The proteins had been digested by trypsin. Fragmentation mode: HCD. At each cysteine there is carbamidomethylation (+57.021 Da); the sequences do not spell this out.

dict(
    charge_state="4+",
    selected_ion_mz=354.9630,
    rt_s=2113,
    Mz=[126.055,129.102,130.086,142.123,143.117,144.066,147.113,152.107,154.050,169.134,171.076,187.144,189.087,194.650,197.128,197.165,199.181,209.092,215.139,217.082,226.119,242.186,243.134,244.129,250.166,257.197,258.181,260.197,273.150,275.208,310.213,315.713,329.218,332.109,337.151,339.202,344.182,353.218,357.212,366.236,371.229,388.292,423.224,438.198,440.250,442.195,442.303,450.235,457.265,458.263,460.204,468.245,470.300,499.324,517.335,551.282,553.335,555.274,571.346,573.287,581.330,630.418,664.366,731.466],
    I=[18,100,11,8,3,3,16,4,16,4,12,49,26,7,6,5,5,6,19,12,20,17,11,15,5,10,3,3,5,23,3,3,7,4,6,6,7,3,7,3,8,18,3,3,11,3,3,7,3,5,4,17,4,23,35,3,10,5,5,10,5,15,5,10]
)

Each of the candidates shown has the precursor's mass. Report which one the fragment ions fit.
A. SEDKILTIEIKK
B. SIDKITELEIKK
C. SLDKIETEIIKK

A, that is, SEDKILTIEIKK.

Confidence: 0.99
Marked peaks:
- y1-H2O, 129.102
- y1-NH3, 130.086
- y1, 147.113
- a2, 189.087
- y3++, 194.650
- b2, 217.082
- y4-H2O++, 250.166
- y2-H2O, 257.197
- y2-NH3, 258.181
- y2, 275.208
- y5++, 315.713
- b3, 332.109
- internal TIE, 344.182
- internal EIK-H2O, 353.218
- internal DKI, 357.212
- y6++, 366.236
- internal EIK, 371.229
- y3, 388.292
- b4-H2O, 442.195
- internal LTIE, 457.265
- b4, 460.204
- internal DKIL, 470.300
- y4-H2O, 499.324
- y4, 517.335
- b5-H2O, 555.274
- b5, 573.287
- y5, 630.418
- y6, 731.466